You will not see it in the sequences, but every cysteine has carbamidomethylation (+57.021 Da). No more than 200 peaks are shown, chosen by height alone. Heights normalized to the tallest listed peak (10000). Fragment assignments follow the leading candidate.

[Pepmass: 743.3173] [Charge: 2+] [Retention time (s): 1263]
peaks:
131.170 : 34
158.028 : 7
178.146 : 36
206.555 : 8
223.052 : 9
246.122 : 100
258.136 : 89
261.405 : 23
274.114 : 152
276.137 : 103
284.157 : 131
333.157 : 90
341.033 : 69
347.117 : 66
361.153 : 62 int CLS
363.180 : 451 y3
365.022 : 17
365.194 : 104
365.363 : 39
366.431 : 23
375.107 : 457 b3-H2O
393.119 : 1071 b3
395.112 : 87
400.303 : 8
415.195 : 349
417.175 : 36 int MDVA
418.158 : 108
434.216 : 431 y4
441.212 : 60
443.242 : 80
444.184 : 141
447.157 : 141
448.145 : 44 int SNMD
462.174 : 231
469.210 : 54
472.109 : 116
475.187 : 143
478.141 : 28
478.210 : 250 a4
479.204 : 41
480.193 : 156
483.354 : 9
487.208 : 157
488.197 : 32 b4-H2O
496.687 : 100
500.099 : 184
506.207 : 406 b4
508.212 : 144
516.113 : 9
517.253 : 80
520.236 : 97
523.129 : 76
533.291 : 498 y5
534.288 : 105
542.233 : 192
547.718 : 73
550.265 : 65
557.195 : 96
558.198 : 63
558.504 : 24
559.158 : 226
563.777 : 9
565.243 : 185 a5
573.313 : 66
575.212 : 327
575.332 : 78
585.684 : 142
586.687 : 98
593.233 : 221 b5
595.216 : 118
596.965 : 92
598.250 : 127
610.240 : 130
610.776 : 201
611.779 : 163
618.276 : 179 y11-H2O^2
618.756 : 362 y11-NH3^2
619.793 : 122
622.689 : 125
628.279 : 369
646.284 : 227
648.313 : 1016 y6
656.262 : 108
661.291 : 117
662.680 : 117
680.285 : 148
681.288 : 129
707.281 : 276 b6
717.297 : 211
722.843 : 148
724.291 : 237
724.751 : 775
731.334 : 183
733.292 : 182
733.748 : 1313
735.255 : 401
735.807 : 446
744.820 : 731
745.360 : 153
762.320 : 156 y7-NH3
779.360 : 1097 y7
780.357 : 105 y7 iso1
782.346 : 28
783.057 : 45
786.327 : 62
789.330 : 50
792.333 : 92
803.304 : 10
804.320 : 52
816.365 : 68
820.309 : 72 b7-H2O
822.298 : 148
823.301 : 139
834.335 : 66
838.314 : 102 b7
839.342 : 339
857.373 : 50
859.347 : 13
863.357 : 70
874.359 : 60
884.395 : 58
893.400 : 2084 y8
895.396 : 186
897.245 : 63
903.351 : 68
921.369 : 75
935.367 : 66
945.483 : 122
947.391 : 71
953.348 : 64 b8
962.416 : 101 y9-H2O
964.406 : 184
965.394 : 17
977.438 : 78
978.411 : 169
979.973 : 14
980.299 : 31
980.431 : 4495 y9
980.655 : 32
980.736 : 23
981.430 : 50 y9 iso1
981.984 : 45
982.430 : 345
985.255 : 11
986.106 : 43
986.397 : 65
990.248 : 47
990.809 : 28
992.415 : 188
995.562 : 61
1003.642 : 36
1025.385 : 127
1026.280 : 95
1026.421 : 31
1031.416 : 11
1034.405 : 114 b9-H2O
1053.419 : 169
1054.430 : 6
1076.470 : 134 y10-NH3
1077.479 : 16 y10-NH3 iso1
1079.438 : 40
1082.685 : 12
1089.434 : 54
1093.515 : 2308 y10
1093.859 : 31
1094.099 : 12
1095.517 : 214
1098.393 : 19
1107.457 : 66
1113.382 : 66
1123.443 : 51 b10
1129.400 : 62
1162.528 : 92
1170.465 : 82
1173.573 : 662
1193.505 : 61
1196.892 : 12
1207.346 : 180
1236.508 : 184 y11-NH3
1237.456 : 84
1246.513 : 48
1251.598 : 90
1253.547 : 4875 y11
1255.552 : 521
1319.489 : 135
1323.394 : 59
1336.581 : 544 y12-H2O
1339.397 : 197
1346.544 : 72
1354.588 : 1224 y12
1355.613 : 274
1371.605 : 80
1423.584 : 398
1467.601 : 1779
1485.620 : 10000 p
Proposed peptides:
#1 MTCLSNMDVASEK, 0.99
PTMs: only the fixed ones
Formula: C58H100N16O23S3
Calculated monoisotopic mass: 1484.6309 Da
Precursor error: -7.3 ppm
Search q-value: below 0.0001
Protein match: Aminopeptidase (PDIGIT_LOCUS14916, A0A9W4USV9)
Protein positions: 286-298
Taxon: Periconia digitata
Observed mass: 1484.620 Da

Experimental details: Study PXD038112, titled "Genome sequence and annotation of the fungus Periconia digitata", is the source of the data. In terms of species, the sample is from Periconia digitata. Digestion of the proteins employed trypsin. Note that the instrument was timsTOF Pro.